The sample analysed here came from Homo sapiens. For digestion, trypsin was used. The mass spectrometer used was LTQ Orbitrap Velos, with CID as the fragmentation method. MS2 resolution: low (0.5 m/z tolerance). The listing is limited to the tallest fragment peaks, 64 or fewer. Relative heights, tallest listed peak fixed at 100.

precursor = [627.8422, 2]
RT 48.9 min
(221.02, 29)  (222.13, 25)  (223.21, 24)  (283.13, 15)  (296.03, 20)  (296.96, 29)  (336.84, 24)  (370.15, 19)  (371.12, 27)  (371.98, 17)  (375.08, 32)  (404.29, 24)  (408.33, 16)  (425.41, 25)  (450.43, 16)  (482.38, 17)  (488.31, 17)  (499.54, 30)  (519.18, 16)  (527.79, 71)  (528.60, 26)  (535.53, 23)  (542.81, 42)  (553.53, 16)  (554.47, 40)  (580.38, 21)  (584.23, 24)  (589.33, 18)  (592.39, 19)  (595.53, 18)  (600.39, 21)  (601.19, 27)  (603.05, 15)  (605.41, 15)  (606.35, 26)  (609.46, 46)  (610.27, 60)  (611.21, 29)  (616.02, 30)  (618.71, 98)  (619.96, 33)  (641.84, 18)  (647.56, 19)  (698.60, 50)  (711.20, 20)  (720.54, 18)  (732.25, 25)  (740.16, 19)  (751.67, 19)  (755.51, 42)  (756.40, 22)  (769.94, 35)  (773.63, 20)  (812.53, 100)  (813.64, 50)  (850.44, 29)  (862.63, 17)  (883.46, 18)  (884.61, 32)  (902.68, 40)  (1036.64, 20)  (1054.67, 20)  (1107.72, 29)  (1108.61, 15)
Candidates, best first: {"SLGGGAGGPLLAER": "99%"}
Elemental formula: C53H91N17O18
Precursor error: -2.4 ppm
Explained intensity: 36%
Protein: Zinc finger and BTB domain-containing protein 10 (ZBTB10, Q96DT7)
Location: 105-118
Species: Homo sapiens
Peptide ends: one end was not made by the enzyme
Fragment ions: 375.08 y3; 425.41 b6-H2O; 482.38 b7-H2O; 488.31 y4; 499.54 y11(2+); 527.79 y12(2+); 601.19 y5; 618.71 parent-H2O(2+); 698.60 y6; 755.51 y7; 756.40 y7+i; 812.53 y8; 813.64 y8+i; 862.63 b11-H2O; 883.46 y9; 1036.64 y12-H2O; 1054.67 y12